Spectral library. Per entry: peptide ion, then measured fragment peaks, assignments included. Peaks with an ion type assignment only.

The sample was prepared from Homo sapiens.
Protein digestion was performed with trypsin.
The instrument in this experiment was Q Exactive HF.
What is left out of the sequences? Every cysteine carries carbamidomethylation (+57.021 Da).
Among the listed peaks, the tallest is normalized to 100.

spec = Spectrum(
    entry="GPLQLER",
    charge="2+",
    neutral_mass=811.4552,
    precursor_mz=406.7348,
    peaks={70.07: (98, "immonium P"), 84.04: (13, "immonium E-H2O"), 86.10: (100, "immonium L/I"), 101.07: (12, "immonium Q"), 102.06: (4, "immonium E"), 127.09: (96, "a2"), 155.08: (96, "b2"), 175.12: (42, "y1"), 183.15: (16, "int PL-CO"), 211.14: (10, "int PL"), 240.17: (10, "a3"), 268.16: (12, "b3"), 286.15: (11, "y2-H2O"), 304.16: (12, "y2"), 378.22: (10, "y6++"), 417.25: (43, "y3"), 527.29: (5, "y4-H2O"), 528.28: (13, "y4-NH3"), 545.30: (53, "y4"), 658.39: (17, "y5")}
)
Confidence: firm, 99%